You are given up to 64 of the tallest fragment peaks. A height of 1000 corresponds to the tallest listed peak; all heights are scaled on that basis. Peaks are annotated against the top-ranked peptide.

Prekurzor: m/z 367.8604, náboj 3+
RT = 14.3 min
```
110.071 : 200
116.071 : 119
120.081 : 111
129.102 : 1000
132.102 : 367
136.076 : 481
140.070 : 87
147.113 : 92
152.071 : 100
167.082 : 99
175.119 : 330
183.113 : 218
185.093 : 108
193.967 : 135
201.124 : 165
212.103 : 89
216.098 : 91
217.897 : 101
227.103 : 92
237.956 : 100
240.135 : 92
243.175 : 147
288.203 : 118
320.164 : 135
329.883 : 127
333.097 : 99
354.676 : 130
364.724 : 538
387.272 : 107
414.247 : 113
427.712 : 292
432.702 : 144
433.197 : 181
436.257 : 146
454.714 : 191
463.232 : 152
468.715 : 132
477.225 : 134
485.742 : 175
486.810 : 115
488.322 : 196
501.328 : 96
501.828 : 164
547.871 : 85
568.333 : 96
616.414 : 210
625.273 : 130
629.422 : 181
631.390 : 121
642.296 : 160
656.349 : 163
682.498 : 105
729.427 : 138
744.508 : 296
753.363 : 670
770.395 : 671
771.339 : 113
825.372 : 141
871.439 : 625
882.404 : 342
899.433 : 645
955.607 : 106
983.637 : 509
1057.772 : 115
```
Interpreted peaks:
132.102 y(1)
414.247 b(3)
656.349 b(5)
770.395 b(6)
899.433 b(7)
485.742 b(8)^2+
240.135 b(2)-18
320.164 b(5)-17^2+
753.363 b(6)-17
882.404 b(7)-17
477.225 b(8)-17^2+
871.439 a(7)
Candidate sequences:
1) KERNQNEAL (99%)
Formula: C44H76N16O17
Calculated mass: 1100.5574 Da
Matched intensity: 31%
Bonds covered: 5 of 8
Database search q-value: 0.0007
Source protein: Tetratricopeptide repeat protein 4 (TTC4, O95801)
Species: Homo sapiens
Precursor neutral mass: 1100.559 Da

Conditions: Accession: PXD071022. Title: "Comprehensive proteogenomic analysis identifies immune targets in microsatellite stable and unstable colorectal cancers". The biological material was derived from Homo sapiens. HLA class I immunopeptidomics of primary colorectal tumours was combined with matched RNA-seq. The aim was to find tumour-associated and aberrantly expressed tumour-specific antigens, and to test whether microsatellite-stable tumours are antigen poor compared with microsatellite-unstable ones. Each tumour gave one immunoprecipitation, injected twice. Sample conditions: material: primary tumor tissue (colon); clinical group: colorectal adenocarcinoma; extract: HLA class I peptides (W6/32 immunoprecipitation). Enzyme: none (no digestion step). Spectra from Orbitrap Ascend.